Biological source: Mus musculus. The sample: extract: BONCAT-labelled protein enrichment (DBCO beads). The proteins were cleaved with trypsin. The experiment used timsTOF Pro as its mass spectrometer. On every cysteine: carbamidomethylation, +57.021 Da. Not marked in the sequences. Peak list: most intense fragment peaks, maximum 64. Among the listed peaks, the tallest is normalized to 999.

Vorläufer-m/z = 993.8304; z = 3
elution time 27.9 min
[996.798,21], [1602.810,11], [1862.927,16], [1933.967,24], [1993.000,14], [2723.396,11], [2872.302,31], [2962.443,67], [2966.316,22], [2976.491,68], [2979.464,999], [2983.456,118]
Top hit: M[Oxidation]SVGDKDKGVDVIIEM[Oxidation]LANENLSNDLK
Conf.: about even, 60%
Peak annotations: 2979.464: precursor, 1933.967: b18, 1862.927: b17, 1602.810: b15